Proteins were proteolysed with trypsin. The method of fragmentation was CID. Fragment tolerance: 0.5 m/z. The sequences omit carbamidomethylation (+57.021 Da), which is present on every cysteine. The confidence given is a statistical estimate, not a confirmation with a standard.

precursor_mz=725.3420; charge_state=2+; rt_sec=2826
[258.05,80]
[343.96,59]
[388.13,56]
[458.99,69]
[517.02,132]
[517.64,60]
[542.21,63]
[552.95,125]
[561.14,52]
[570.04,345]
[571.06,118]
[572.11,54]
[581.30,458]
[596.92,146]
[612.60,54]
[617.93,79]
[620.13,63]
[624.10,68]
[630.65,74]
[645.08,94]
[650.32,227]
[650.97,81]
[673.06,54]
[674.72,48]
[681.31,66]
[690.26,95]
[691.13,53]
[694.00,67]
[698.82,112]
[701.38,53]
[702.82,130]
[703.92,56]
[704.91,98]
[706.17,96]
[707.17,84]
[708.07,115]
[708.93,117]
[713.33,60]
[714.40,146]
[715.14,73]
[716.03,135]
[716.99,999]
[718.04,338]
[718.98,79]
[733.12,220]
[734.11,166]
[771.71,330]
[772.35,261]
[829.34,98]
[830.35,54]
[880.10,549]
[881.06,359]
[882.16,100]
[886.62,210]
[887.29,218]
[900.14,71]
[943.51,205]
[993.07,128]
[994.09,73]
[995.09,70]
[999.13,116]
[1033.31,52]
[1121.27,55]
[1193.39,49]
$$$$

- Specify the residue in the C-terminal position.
  Arginine, R.

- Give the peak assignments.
  620.13 y6, 716.99 y7, 880.10 y8, 1121.27 y10, 561.14 y10²⁺, 570.04 b5, 733.12 b6, 552.95 b5-NH3, 715.14 b6-H2O, 542.21 a5, 571.06 b5+i, 718.04 y7+i, 881.06 y8+i

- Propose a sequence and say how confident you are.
  AWAQLYPDGDASR, almost certain, 99%

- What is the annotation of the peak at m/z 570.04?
  m/z 570.04 is labelled b5, which refers to the first 5 residues (AWAQL), charge 1+.

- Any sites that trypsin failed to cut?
  None were missed.